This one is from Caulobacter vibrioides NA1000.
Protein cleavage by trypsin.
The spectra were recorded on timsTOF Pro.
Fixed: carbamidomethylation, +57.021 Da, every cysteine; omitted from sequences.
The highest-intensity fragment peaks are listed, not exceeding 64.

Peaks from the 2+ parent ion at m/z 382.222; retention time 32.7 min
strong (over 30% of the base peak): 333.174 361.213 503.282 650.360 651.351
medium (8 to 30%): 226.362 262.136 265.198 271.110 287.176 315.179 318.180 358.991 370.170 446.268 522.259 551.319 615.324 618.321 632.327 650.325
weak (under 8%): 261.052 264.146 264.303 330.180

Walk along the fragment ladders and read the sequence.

In neutral form, the 2+ precursor at m/z 382.222 has a mass of 762.429 Da.

Reading the y ions from the C-terminus, with water plus a proton (19.018) as the start:
y2 262.136: +243.118 = a gap consistent with D + K, or G + W, or R + S
y3 333.174: +71.038 = A
y4 446.268: +113.094 = L/I
y5 503.282: +57.014 = G
y6 650.360: +147.078 = F
Between the last y ion and the whole peptide (MH+): 113.08 = L/I

Putting the steps together: LFGLA[243.118]. This is not a full sequence. Any L could be I.

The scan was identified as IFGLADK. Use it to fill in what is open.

243.118 = DK (calculated 243.122)
Calculated mass 762.428 Da; observed 762.429 Da.

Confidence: 99%
Assignments:
  262.136 y2
  333.174 y3
  446.268 y4
  503.282 y5
  650.360 y6
  318.180 b3